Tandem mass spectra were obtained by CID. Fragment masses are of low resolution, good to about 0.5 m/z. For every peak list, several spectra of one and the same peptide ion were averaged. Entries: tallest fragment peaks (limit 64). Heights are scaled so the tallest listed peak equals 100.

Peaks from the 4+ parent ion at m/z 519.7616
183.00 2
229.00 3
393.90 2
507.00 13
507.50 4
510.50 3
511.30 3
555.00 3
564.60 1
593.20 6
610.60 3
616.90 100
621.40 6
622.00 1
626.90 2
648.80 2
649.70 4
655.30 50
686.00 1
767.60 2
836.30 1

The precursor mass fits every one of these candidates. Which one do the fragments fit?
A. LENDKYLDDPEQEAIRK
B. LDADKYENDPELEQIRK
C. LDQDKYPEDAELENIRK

Candidate B, LDADKYENDPELEQIRK. Matches (b and y ions) = 1 for A, 11 for B and 3 for C.

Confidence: 99%
Fragment annotation:
b2: 229.00
y6++: 393.90
y8++: 507.00
y14+++: 593.20
y15+++: 616.90
y10++: 621.40
y16+++: 655.30
y12++: 767.60